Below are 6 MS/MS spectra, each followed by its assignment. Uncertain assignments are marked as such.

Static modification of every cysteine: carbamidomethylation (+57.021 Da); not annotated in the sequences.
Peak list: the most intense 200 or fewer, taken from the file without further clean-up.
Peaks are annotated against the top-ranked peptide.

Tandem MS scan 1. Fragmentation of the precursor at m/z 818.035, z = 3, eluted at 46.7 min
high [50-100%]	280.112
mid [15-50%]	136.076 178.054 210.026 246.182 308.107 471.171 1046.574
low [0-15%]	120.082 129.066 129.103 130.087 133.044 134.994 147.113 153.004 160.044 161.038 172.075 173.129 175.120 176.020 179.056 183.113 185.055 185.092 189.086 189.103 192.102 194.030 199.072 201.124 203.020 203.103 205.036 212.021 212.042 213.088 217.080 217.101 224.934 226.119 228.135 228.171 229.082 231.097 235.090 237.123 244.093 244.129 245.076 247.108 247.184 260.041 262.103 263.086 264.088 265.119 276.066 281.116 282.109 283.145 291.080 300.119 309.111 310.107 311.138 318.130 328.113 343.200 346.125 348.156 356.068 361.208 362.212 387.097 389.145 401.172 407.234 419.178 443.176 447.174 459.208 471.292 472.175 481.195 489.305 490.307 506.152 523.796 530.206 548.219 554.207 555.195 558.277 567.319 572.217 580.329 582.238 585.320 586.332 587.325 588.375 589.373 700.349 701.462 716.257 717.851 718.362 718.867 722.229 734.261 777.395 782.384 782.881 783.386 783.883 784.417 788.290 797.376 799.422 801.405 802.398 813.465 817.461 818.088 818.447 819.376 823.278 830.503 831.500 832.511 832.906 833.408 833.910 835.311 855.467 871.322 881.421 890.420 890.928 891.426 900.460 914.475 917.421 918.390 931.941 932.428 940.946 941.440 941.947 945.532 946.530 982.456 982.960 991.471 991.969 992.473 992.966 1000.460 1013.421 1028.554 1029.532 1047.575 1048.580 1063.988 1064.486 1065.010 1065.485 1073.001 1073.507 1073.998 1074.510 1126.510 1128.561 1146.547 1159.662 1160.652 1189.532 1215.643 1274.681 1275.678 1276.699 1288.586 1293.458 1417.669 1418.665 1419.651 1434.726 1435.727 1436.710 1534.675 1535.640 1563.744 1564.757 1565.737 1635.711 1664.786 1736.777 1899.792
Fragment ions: 147.113 is y1 | 246.182 is y2 | 361.208 is y3 | 489.305 is y4 | 588.375 is y5 | 701.462 is y6 | 830.503 is y7 | 945.532 is y8 | 1046.574 is y9 | 523.796 is y9^2 | 1159.662 is y10 | 580.329 is y10^2 | 1274.681 is y11 | 1434.726 is y12 | 1563.744 is y13 | 782.384 is y13^2 | 1664.786 is y14 | 832.906 is y14^2 | 890.420 is y15^2 | 940.946 is y16^2 | 991.471 is y17^2 | 1073.001 is y18^2 | 1146.547 is y19^2 | 308.107 is b2 | 471.171 is b3 | 572.217 is b4 | 788.290 is b6 | 1293.458 is b10 | 129.103 is y1-H2O | 130.087 is y1-NH3 | 228.171 is y2-H2O | 343.200 is y3-H2O | 471.292 is y4-H2O | 813.465 is y7-NH3 | 407.234 is y7-NH3^2 | 1028.554 is y9-H2O | 881.421 is y15-H2O^2 | 931.941 is y16-H2O^2 | 932.428 is y16-NH3^2 | 982.456 is y17-H2O^2 | 982.960 is y17-NH3^2 | 1063.988 is y18-H2O^2 | 1064.486 is y18-NH3^2 | 554.207 is b4-H2O | 871.322 is b7-H2O | 133.044 is a1 | 280.112 is a2 | 443.176 is a3 | 185.092 is TT-H2O internal | 203.103 is TT internal | 213.088 is TE-H2O internal | 231.097 is TE internal | 237.123 is YT-CO internal | 244.129 is KD internal | 245.076 is DE internal | 247.108 is YT-H2O internal | 265.119 is YT internal | 276.066 is CD internal | 283.145 is FY-CO internal | 300.119 is TTD-H2O internal | 311.138 is FY internal | 318.130 is TTD internal | 328.113 is DTE-H2O internal | 346.125 is DTE internal | 419.178 is TTDT internal | 447.174 is TDTE internal | 459.208 is LTDE internal | 481.195 is YTTD internal | 506.152 is DTEC internal | 120.082 is imm(F) | 136.076 is imm(Y) | 247.184 is y2 iso1 | 281.116 is a2 iso1 | 309.111 is b2 iso1 | 362.212 is y3 iso1 | 472.175 is b3 iso1 | 490.307 is y4 iso1 | 589.373 is y5 iso1 | 782.881 is y13^2 iso1 | 783.386 is y13^2 iso2 | 783.883 is y13^2 iso3 | 831.500 is y7 iso1 | 833.408 is y14^2 iso1 | 833.910 is y14^2 iso2 | 890.928 is y15^2 iso1 | 891.426 is y15^2 iso2 | 941.440 is y16^2 iso1 | 941.947 is y16^2 iso2 | 946.530 is y8 iso1 | 991.969 is y17^2 iso1 | 992.473 is y17^2 iso2 | 992.966 is y17^2 iso3 | 1047.575 is y9 iso1 | 1048.580 is y9 iso2 | 1073.507 is y18^2 iso1 | 1275.678 is y11 iso1 | 1435.727 is y12 iso1 | 1564.757 is y13 iso1
Possible sequences: {"CFYTTDTECDLTDEIVKDVK": "confident, 99%"}
Theoretical neutral mass: 2451.0822 Da
Share of listed intensity explained: 69%
Source protein: Tissue factor (F3, P13726)
Location: 81-100

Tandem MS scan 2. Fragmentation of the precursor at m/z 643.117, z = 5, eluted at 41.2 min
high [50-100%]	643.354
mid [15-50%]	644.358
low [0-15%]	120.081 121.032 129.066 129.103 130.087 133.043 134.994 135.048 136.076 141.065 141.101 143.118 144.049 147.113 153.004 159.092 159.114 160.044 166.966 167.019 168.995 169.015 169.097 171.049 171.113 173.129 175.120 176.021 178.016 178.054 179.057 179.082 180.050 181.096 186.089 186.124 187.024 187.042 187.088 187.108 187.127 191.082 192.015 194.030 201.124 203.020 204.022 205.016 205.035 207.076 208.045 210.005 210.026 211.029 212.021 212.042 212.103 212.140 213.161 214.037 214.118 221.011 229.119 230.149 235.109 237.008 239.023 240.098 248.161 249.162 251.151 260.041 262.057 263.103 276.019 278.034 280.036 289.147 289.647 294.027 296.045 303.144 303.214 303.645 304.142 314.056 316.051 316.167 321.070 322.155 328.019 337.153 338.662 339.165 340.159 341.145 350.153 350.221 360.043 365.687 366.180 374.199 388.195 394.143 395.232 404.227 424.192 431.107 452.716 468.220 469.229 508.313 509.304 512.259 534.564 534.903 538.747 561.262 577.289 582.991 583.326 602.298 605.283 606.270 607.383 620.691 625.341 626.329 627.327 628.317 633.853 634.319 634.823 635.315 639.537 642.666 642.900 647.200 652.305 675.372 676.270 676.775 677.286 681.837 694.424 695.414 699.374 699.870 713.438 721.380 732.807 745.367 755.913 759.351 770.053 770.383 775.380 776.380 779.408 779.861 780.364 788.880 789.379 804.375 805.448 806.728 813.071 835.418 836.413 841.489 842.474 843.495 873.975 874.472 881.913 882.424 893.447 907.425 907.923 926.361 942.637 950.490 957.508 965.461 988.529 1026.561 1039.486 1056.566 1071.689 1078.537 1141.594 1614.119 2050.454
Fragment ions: 147.113 is y1 | 248.161 is y2 | 395.232 is y3 | 508.313 is y4 | 607.383 is y5 | 694.424 is y6 | 841.489 is y7 | 1026.561 is y9 | 1141.594 is y10 | 699.374 is y12^2 | 755.913 is y13^2 | 805.448 is y14^2 | 873.975 is y15^2 | 582.991 is y15^3 | 620.691 is y16^3 | 240.098 is b2 | 341.145 is b3 | 606.270 is b5 | 129.103 is y1-H2O | 130.087 is y1-NH3 | 230.149 is y2-H2O | 626.329 is y11-H2O^2 | 759.351 is b7-NH3 | 212.103 is a2 | 120.081 is imm(F) | 133.043 is imm(C(cam)) | 699.870 is y12^2 iso1 | 874.472 is y15^2 iso1
Possible sequences: {"(pyro)-QQTQHAVEGDCDIHVLKQDGQFSVLFTK": "confident, 99%"}
Theoretical neutral mass: 3210.5404 Da
Share of listed intensity explained: 11%
Source protein: Alpha-2-HS-glycoprotein (AHSG, P12763)
Location: 104-131

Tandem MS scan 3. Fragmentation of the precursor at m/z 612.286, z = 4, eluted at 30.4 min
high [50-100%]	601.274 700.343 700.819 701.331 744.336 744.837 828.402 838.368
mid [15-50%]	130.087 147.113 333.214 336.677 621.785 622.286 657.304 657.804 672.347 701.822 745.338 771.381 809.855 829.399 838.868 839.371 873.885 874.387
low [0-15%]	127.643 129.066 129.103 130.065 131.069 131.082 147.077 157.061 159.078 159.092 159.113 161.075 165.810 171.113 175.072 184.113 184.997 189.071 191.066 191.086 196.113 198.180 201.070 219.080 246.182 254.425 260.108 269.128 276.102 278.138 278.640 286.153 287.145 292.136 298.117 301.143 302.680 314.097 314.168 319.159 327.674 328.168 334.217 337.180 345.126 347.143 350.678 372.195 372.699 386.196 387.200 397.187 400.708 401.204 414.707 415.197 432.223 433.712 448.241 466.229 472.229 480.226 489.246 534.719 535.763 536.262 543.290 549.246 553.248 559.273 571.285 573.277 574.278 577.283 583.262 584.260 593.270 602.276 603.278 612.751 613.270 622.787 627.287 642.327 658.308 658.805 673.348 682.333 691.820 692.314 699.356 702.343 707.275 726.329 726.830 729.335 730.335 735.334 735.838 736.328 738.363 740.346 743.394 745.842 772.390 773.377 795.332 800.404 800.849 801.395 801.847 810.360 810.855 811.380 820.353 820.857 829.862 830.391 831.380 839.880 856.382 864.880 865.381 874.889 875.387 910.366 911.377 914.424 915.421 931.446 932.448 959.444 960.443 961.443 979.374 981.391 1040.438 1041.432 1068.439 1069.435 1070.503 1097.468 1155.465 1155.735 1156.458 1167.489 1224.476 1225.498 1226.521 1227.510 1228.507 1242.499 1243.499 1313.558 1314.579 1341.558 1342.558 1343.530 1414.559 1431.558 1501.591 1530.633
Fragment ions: 147.113 is y1 | 838.368 is y14^2 | 873.885 is y15^2 | 700.343 is b7 | 771.381 is b8 | 129.103 is y1-H2O | 130.087 is y1-NH3 | 729.335 is y12-H2O^2 | 829.862 is y14-NH3^2 | 864.880 is y15-H2O^2 | 682.333 is b7-H2O | 159.078 is a2 | 743.394 is a8 | 401.204 is LSEA internal | 772.390 is b8 iso1 | 838.868 is y14^2 iso1 | 839.371 is y14^2 iso2 | 865.381 is y15-H2O^2 iso1 | 874.387 is y15^2 iso1 | 874.889 is y15^2 iso2 | 875.387 is y15^2 iso3
Possible sequences: {"EGLLSEAAAEEDIADPFFAYCK": "tentative, 60%", "other": "tentative, 40%"}

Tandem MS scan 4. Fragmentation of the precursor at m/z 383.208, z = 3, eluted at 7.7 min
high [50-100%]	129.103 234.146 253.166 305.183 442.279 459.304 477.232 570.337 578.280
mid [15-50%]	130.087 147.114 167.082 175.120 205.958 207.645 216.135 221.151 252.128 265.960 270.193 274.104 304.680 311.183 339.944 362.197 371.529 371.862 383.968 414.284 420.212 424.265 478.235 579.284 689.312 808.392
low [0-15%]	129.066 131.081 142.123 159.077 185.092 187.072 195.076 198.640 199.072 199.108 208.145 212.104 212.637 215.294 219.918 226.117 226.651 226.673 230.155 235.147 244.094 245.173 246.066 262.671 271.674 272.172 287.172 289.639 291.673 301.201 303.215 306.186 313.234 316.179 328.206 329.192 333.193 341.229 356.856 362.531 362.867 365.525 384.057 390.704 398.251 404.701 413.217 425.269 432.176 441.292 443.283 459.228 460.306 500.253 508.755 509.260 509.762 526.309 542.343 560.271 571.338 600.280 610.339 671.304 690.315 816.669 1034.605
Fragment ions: 147.114 is y1 | 234.146 is y2 | 305.183 is y3 | 420.212 is y4 | 477.232 is y5 | 578.280 is y6 | 289.639 is y6^2 | 270.193 is b2 | 341.229 is b3 | 442.279 is b4 | 570.337 is b5 | 129.103 is y1-H2O | 130.087 is y1-NH3 | 216.135 is y2-H2O | 287.172 is y3-H2O | 560.271 is y6-H2O | 689.312 is y7-NH3 | 253.166 is b2-NH3 | 424.265 is b4-H2O | 212.637 is b4-H2O^2 | 413.217 is b8-H2O^2 | 313.234 is a3 | 414.284 is a4 | 542.343 is a5 | 131.081 is TG-CO internal | 159.077 is TG internal | 187.072 is DA internal | 244.094 is GDA internal | 274.104 is TGD internal | 311.183 is RAT-H2O internal | 329.192 is RAT internal | 235.147 is y2 iso1 | 306.186 is y3 iso1 | 425.269 is b4-H2O iso1 | 443.283 is b4 iso1 | 478.235 is y5 iso1 | 571.338 is b5 iso1 | 579.284 is y6 iso1 | 690.315 is y7-NH3 iso1
Possible sequences: {"IRATQTGDASK": "confident, 99%"}
Theoretical neutral mass: 1146.5993 Da
Share of listed intensity explained: 58%
Source protein: Filamin-B (FLNB, O75369)
Location: 1606-1616

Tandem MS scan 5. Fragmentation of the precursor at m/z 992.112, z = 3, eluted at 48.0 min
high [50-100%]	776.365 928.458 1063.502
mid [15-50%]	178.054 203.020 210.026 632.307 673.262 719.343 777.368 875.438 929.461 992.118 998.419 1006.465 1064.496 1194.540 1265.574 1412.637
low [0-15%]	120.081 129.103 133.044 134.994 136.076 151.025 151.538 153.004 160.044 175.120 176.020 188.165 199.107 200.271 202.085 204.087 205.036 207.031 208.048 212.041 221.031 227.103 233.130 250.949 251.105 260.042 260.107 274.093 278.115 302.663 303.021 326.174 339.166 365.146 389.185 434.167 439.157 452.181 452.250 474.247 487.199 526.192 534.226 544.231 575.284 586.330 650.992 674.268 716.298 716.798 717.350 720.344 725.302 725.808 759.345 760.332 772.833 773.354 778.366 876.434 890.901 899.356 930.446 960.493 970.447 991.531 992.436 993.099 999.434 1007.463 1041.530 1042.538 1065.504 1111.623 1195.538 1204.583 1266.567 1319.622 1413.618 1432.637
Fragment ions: 175.120 is y1 | 474.247 is y4 | 575.284 is y5 | 632.307 is y6 | 719.343 is y7 | 776.365 is y8 | 875.438 is y9 | 1006.465 is y10 | 1063.502 is y11 | 1194.540 is y12 | 1265.574 is y13 | 1412.637 is y14 | 487.199 is b4 | 673.262 is b6 | 899.356 is b8 | 998.419 is b9 | 725.302 is b13^2 | 890.901 is b16^2 | 759.345 is y8-NH3 | 534.226 is b10-H2O^2 | 716.298 is b13-H2O^2 | 772.833 is b14-H2O^2 | 992.118 is parent^3 | 199.107 is PE-CO internal | 202.085 is NS internal | 227.103 is PE internal | 251.105 is SY internal | 260.107 is AMG internal | 278.115 is YN internal | 326.174 is PEV internal | 365.146 is SYN internal | 439.157 is HDAD internal | 452.181 is SYNS internal | 120.081 is imm(F) | 136.076 is imm(Y) | 674.268 is b6 iso1 | 716.798 is b13-H2O^2 iso1 | 720.344 is y7 iso1 | 725.808 is b13^2 iso1 | 777.368 is y8 iso1 | 778.366 is y8 iso2 | 876.434 is y9 iso1 | 1007.463 is y10 iso1 | 1195.538 is y12 iso1 | 1266.567 is y13 iso1
Possible sequences: {"FSHDADPEVSYNSIFAMGMVGSGTNNAR": "confident, 99%"}
Theoretical neutral mass: 2973.3022 Da
Share of listed intensity explained: 55%
Source protein: 26S proteasome non-ATPase regulatory subunit 2 (PSMD2, Q13200)
Location: 713-740

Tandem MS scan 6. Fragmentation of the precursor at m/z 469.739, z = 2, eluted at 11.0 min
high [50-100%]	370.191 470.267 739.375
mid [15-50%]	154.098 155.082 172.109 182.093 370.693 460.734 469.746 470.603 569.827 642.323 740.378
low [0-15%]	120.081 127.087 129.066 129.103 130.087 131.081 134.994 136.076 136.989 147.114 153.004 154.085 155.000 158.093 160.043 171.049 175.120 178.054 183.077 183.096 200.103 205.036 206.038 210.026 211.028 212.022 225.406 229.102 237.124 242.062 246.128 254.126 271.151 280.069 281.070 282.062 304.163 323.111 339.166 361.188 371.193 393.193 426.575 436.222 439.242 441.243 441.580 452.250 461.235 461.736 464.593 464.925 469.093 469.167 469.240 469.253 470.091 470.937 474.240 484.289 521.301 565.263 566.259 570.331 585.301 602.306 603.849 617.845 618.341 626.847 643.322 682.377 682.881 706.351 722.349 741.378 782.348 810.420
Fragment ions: 147.114 is y1 | 602.306 is y5 | 739.375 is y6 | 370.191 is y6^2 | 810.420 is y7 | 200.103 is b2 | 566.259 is b5 | 129.103 is y1-H2O | 130.087 is y1-NH3 | 585.301 is y5-NH3 | 722.349 is y6-NH3 | 361.188 is y6-H2O^2 | 182.093 is b2-H2O | 183.077 is b2-NH3 | 172.109 is a2 | 460.734 is parent-H2O^2 | 183.096 is b2-H2O iso1 | 370.693 is y6^2 iso1 | 371.193 is y6^2 iso2 | 461.235 is parent-H2O^2 iso1 | 461.736 is parent-H2O^2 iso2 | 740.378 is y6 iso1 | 741.378 is y6 iso2
Possible sequences: {"QAHQTPEK": "fairly confident, 90%"}
Theoretical neutral mass: 937.4617 Da
Share of listed intensity explained: 43%
Source protein: Serine/threonine-protein kinase Nek1 (NEK1, Q96PY6)
Location: 340-347

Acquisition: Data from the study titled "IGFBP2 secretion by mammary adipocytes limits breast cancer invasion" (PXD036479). Material from Homo sapiens was analysed. Conditions of this sample: material: conditioned medium; extract: GFP-trap immunoprecipitation after DTBP cross-linking. Digested with trypsin. Fragmentation: HCD; instrument: Q Exactive HF.